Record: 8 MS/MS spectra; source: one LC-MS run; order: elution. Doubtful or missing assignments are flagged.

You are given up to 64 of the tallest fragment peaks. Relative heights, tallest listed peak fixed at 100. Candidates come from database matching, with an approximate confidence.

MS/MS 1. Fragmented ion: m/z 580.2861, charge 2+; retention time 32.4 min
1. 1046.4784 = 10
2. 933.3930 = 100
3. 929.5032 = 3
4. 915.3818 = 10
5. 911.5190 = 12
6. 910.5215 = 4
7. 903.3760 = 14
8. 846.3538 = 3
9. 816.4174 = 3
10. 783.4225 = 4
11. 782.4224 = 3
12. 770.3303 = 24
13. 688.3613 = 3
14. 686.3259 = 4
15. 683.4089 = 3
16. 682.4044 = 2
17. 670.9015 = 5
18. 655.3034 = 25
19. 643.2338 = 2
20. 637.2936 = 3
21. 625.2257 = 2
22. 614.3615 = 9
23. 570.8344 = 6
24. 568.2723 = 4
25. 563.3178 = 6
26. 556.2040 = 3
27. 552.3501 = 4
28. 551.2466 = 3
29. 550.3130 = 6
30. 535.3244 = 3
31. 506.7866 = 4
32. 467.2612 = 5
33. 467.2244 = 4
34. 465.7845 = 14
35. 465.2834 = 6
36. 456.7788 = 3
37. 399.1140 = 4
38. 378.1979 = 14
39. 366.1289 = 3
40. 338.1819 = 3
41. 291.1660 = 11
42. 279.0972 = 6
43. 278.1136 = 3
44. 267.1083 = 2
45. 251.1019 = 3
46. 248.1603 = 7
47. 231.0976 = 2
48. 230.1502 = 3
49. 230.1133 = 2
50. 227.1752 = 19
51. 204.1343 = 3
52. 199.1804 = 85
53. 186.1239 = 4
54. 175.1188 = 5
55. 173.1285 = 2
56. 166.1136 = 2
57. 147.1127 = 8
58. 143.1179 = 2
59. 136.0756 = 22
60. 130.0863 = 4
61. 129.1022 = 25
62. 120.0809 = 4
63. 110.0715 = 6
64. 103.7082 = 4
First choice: LIYDSW(kyn)SSGK
Confidence: 90%
Calculated mass: 1158.5557 Da
Error: +1.7 ppm
Intensity explained: 68%
Backbone bonds with an ion: 9 of 9
Taxon: Homo sapiens
Fragment annotation: 129.1022 y1-H2O, 130.0863 y1-NH3, 136.0756 Y immonium, 147.1127 y1, 186.1239 y2-H2O, 199.1804 a2, 204.1343 y2, 227.1752 b2, 251.1019 internal YD-CO, 278.1136 internal SW(kyn), 279.0972 internal YD, 291.1660 y3, 366.1289 internal YDS, 378.1979 y4, 551.2466 y5-NH3, 556.2040 internal YDSW(kyn), 568.2723 y5, 637.2936 y6-H2O, 655.3034 y6, 770.3303 y7, 915.3818 y8-H2O, 933.3930 y8, 1046.4784 y9

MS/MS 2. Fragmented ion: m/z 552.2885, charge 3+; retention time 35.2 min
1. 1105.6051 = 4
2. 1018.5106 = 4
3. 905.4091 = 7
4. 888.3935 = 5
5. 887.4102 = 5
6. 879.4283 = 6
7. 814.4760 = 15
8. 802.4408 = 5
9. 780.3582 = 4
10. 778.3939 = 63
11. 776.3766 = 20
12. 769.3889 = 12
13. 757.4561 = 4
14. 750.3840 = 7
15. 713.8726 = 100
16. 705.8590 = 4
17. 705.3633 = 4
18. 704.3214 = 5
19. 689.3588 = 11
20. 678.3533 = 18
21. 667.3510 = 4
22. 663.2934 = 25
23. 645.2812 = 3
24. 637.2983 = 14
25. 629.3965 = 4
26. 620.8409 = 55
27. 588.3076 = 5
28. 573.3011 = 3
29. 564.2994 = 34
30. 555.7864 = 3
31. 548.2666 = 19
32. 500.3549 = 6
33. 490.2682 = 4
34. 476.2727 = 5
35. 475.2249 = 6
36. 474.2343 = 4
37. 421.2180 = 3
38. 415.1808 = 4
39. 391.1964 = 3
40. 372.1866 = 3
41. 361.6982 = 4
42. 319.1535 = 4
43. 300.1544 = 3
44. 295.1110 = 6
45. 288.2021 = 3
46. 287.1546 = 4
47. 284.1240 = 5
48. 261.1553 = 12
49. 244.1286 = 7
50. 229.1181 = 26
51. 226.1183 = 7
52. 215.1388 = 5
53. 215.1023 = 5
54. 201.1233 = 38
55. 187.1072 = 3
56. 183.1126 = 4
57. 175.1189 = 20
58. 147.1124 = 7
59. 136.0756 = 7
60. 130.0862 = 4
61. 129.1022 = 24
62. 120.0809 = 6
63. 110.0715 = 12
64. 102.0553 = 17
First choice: no peptide assigned

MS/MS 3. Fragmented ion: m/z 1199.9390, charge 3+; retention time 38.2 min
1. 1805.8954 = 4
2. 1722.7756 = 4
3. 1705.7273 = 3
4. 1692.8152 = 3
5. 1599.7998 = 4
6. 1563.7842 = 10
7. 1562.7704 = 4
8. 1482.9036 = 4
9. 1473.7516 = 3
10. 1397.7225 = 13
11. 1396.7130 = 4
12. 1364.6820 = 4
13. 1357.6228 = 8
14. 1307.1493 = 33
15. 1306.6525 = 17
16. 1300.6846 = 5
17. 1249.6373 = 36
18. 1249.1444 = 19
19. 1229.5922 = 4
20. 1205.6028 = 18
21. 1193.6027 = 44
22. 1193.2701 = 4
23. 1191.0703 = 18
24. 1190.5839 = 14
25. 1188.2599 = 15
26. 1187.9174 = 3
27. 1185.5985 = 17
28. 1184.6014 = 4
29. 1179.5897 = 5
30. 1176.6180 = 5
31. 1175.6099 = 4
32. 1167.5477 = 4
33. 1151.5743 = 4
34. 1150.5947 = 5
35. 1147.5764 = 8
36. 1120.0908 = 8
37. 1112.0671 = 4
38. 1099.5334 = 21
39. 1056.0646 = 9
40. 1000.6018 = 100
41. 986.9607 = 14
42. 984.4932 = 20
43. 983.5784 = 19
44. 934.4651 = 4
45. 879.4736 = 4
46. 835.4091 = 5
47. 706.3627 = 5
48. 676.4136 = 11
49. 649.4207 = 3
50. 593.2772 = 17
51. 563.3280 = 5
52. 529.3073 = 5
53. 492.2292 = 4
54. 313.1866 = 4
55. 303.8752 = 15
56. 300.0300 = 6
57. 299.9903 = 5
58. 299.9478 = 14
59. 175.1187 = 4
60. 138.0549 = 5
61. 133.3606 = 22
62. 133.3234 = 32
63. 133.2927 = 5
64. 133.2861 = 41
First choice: GAGRETAILDDEEQPTVGGGPHLGVYPGHRPGLSR via the M+2 peak
Confidence: 90%
Calculated mass: 3594.7928 Da
Intensity explained: 31%
Backbone bonds with an ion: 8 of 34
Taxon: Homo sapiens
Fragment annotation: 175.1187 y1, 529.3073 y5, 879.4736 y8, 984.4932 b10, 1056.0646 y21²⁺, 1099.5334 b11, 1120.0908 y22²⁺, 1175.6099 y23-H2O²⁺, 1184.6014 y23²⁺, 1193.2701 p-H2O³⁺, 1193.6027 p-NH3³⁺, 1249.1444 y24²⁺, 1249.6373 y24²⁺ M+1, 1306.6525 y25²⁺, 1307.1493 y25²⁺ M+1, 1357.6228 b13

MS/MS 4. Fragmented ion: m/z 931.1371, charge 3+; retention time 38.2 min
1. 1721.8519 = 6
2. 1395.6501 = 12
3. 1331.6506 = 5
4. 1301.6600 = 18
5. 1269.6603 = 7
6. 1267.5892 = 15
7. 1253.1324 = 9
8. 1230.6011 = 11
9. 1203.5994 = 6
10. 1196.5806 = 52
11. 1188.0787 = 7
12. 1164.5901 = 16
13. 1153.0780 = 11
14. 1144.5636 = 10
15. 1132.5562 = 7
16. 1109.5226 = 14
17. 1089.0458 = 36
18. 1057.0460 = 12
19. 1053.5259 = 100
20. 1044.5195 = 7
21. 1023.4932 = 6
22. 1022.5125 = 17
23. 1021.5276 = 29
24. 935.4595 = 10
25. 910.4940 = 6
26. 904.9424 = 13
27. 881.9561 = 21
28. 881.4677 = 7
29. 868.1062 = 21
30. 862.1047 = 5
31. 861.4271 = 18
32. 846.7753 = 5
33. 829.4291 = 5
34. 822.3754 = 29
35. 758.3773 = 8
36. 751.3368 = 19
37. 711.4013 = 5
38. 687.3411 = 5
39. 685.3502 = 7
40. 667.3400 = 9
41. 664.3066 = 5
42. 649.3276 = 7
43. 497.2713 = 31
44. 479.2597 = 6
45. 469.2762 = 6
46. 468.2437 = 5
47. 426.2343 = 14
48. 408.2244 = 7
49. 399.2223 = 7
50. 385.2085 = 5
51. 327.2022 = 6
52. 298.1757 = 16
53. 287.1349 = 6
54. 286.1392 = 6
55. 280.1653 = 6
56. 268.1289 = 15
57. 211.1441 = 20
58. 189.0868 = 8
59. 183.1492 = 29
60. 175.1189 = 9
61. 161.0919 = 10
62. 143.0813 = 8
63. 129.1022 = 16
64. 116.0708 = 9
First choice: STPLSQAPSLSPTKQASSSLASM(ox)NVER via the M+1 peak
Confidence: 99%
Calculated mass: 2789.3865 Da
Intensity explained: 75%
Backbone bonds with an ion: 16 of 26
Taxon: Homo sapiens
Fragment annotation: 161.0919 a2, 175.1189 y1, 183.1492 internal PL-CO, 189.0868 b2, 211.1441 internal PL, 268.1289 b3-H2O, 280.1653 internal PLS-H2O, 286.1392 b3, 287.1349 y2-NH3, 298.1757 internal PLS, 327.2022 internal PTK, 385.2085 internal PSLS, 399.2223 b4, 426.2343 internal PLSQ, 497.2713 internal PLSQA, 664.3066 y5, 667.3400 b7-H2O, 685.3502 b7, 687.3411 y6-CH4SO, 751.3368 y6, 758.3773 y7-CH4SO, 822.3754 y7, 829.4291 y16-CH4SO²⁺, 861.4271 y16²⁺, 868.1062 y25³⁺, 904.9424 y17²⁺, 935.4595 y8, 1021.5276 y20-CH4SO²⁺, 1044.5195 y20-H2O²⁺, 1053.5259 y20²⁺, 1057.0460 y21-CH4SO²⁺, 1089.0458 y21²⁺, 1109.5226 y10, 1132.5562 y11-CH4SO, 1144.5636 y22-NH3²⁺, 1153.0780 y22²⁺, 1188.0787 y23-NH3²⁺, 1203.5994 y12-CH4SO, 1253.1324 y24²⁺, 1267.5892 y12, 1269.6603 y25-CH4SO²⁺, 1301.6600 y25²⁺, 1331.6506 y13-CH4SO, 1395.6501 y13, 1721.8519 y16

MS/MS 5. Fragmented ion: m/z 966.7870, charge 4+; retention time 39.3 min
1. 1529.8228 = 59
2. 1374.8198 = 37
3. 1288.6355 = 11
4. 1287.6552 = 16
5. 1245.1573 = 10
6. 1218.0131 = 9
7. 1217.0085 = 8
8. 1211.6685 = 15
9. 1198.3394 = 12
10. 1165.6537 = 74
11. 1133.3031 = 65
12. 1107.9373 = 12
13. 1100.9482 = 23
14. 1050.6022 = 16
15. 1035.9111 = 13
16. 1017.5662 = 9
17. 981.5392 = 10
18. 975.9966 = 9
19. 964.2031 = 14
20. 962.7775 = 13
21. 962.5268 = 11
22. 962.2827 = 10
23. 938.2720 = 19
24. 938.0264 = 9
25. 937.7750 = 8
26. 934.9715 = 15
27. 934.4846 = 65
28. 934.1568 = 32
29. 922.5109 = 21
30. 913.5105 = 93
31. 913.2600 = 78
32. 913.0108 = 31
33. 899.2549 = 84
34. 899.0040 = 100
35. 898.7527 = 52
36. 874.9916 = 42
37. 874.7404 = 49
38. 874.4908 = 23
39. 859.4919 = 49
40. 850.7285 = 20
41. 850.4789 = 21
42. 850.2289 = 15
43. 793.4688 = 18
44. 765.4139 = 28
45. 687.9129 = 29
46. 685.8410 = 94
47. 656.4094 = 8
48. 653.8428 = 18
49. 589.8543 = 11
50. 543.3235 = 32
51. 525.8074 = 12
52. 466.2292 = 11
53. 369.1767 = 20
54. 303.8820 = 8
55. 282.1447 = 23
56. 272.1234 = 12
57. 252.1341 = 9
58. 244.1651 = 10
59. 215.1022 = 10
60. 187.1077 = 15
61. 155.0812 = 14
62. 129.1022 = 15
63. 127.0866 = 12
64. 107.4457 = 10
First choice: DVGPPPPVSKPSEPRPSPEPQISIPVKKEHIPGTLR via the M+1 peak
Confidence: 90%
Calculated mass: 3862.1105 Da
Intensity explained: 61%
Backbone bonds with an ion: 15 of 35
Taxon: Homo sapiens
Fragment annotation: 187.1077 a2, 215.1022 b2, 252.1341 internal GPP, 272.1234 b3, 282.1447 internal PSP, 369.1767 b4, 466.2292 b5, 525.8074 y9²⁺, 543.3235 y5, 589.8543 y10²⁺, 656.4094 y6, 687.9129 y12²⁺, 793.4688 y7, 859.4919 y23³⁺, 898.7527 y33⁴⁺, 899.0040 y33⁴⁺ M+1, 899.2549 y33⁴⁺ M+2, 913.0108 y34⁴⁺, 913.2600 y34⁴⁺ M+1, 913.5105 y34⁴⁺ M+2, 922.5109 y8, 937.7750 y35⁴⁺, 938.0264 y35⁴⁺ M+1, 938.2720 y35⁴⁺ M+2, 962.2827 p-NH3⁴⁺, 962.5268 p-NH3⁴⁺ M+1, 962.7775 p-NH3⁴⁺ M+2, 975.9966 b19²⁺, 1050.6022 y9, 1100.9482 y30³⁺, 1133.3031 y31³⁺, 1165.6537 y32³⁺, 1217.0085 y34³⁺, 1245.1573 b24²⁺, 1287.6552 b13, 1374.8198 y12

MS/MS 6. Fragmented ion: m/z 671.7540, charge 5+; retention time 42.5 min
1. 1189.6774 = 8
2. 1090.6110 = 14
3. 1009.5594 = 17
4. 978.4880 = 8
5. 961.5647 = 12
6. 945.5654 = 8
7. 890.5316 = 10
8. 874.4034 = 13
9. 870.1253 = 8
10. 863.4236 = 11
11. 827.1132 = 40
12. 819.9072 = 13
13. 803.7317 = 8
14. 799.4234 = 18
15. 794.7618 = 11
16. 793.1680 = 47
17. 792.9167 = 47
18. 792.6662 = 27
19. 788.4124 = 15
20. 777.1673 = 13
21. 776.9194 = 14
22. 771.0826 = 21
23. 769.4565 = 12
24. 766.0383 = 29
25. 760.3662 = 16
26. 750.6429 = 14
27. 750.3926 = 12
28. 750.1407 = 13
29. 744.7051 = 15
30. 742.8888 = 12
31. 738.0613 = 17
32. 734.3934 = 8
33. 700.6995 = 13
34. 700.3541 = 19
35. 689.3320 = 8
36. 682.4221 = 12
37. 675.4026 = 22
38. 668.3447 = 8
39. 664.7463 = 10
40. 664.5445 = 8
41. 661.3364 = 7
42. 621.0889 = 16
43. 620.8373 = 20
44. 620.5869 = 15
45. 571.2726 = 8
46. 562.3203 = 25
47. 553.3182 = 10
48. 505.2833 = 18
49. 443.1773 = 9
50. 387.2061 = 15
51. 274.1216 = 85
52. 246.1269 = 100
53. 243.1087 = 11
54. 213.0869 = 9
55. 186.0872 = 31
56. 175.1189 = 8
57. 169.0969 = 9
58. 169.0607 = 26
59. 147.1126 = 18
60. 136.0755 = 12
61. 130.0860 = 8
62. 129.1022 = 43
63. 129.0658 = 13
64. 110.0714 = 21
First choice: GQGIM(ox)NKEPAVIGRPDFEHAVEASKLSSQIK via the M+2 peak
Confidence: 98%
Calculated mass: 3351.7245 Da
Intensity explained: 32%
Backbone bonds with an ion: 16 of 30
Taxon: Homo sapiens
Fragment annotation: 110.0714 H immonium, 129.1022 y1-H2O, 130.0860 y1-NH3, 147.1126 y1, 169.0607 b2-NH3, 186.0872 b2, 243.1087 b3, 562.3203 y5, 675.4026 y6, 734.3934 b14²⁺, 738.0613 y20³⁺, 771.0826 y21³⁺, 794.7618 y22³⁺, 827.1132 y23³⁺, 870.1253 y24³⁺, 874.4034 b8, 890.5316 y8, 961.5647 y9, 978.4880 b18²⁺, 1090.6110 y10, 1189.6774 y11

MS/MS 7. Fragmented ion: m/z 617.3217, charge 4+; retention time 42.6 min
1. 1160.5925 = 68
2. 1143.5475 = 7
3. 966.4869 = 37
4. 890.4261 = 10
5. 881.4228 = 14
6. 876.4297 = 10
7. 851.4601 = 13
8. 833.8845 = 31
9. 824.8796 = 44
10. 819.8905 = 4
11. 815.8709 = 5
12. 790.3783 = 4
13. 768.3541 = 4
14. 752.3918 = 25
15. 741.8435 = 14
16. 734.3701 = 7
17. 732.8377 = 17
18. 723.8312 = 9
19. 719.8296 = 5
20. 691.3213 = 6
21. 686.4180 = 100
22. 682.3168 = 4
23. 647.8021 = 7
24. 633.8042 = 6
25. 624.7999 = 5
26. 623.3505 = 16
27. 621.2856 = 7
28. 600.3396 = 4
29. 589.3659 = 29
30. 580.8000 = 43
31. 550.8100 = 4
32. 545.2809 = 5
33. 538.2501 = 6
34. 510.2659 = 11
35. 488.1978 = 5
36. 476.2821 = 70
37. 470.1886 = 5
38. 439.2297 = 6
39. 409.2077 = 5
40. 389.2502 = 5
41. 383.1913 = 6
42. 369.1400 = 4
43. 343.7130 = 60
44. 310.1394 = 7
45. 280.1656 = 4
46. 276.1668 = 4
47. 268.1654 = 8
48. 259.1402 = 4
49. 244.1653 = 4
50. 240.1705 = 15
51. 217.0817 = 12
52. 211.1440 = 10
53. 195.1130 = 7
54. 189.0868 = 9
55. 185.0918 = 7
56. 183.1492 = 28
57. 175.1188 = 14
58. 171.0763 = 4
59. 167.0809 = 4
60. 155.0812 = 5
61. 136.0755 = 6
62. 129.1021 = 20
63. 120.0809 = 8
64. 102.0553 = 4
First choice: SESTTPN(deam)HRSPVSTPSLPISLTR via the M+1 peak
Confidence: 90%
Calculated mass: 2464.2558 Da
Intensity explained: 55%
Backbone bonds with an ion: 11 of 22
Taxon: Homo sapiens
Fragment annotation: 102.0553 E immonium, 167.0809 internal SP-H2O, 175.1188 y1, 183.1492 internal LP-CO, 185.0918 internal SP, 189.0868 a2, 211.1440 internal LP, 217.0817 b2, 259.1402 y2-NH3, 276.1668 y2, 343.7130 y6²⁺, 389.2502 y3, 476.2821 y4, 488.1978 b5-H2O, 589.3659 y5, 647.8021 b12²⁺, 682.3168 b13-H2O²⁺, 686.4180 y6, 691.3213 b13²⁺, 732.8377 b14-H2O²⁺, 741.8435 b14²⁺, 824.8796 b16-H2O²⁺, 833.8845 b16²⁺, 881.4228 b17-H2O²⁺, 890.4261 b17²⁺

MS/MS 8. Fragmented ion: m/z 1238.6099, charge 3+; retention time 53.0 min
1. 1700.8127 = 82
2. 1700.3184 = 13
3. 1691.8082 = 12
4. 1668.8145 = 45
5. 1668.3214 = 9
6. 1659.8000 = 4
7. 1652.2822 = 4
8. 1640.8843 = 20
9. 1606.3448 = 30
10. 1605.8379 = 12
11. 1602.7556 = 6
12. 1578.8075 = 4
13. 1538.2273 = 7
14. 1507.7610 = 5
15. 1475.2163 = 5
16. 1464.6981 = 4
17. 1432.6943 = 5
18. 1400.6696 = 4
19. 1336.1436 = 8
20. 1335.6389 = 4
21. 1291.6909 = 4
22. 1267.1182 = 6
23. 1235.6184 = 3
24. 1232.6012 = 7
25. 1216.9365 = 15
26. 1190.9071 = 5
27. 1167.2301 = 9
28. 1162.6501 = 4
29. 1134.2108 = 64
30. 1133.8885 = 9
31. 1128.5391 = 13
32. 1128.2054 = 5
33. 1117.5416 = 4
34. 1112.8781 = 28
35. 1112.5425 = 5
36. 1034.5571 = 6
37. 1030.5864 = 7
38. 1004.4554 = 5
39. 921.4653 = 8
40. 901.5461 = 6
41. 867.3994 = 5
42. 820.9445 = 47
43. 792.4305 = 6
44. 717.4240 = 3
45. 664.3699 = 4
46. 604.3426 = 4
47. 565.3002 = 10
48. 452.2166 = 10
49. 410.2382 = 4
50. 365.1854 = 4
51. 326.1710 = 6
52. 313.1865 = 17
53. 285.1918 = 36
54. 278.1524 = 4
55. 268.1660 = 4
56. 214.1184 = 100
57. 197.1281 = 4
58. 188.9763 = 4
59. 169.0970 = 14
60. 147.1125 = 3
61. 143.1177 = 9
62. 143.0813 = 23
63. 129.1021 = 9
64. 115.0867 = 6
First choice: AAAVPVEFQEHHLSEVQN(deam)M(ox)ASEEKLEQVLSSMK via the M+1 peak
Confidence: 30%
Alternatives: AAAVPVEFQ(deam)EHHLSEVQNM(ox)ASEEKLEQVLSSMK via the M+1 peak, probability 30%; AAAVPVEFQEHHLSEVQNM(ox)ASEEKLEQVLSSMK via the M+2 peak, probability 15%; AAAVPVEFQEHHLSEVQ(deam)NM(ox)ASEEKLEQVLSSMK via the M+1 peak, probability 10%
A deamidated peptide is hard to tell from a heavier isotope of the unmodified one.
Taxon: Homo sapiens
Fragment annotation, assuming the first: 115.0867 a2, 129.1021 y1-H2O, 143.0813 b2, 147.1125 y1, 197.1281 internal VP, 214.1184 b3, 268.1660 internal AVP, 278.1524 y2, 285.1918 a4, 313.1865 b4, 326.1710 internal PVE, 365.1854 y3, 410.2382 b5, 452.2166 y4, 565.3002 y5, 664.3699 y6, 792.4305 y7, 921.4653 y8, 1034.5571 y9, 1162.6501 y10, 1167.2301 y30³⁺, 1190.9071 y31³⁺, 1216.9365 p-CH4SO³⁺, 1232.6012 p-NH3³⁺, 1291.6909 y11, 1336.1436 y23²⁺, 1400.6696 y24²⁺, 1432.6943 y25-CH4SO²⁺, 1464.6981 y25²⁺, 1507.7610 y13, 1538.2273 y26²⁺, 1578.8075 y14, 1602.7556 y27²⁺, 1652.2822 y28²⁺, 1668.8145 y29-CH4SO²⁺, 1691.8082 y29-H2O²⁺, 1700.8127 y29²⁺

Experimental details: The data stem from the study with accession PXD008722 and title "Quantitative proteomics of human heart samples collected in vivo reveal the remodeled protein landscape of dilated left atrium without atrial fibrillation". Sample organism: Homo sapiens. Recorded for this sample: material: right atrium biopsy; clinical group: mitral valve regurgitation; fraction: 1. Proteolytic enzyme: trypsin. Instrument used: Q Exactive. Fragmentation used: HCD.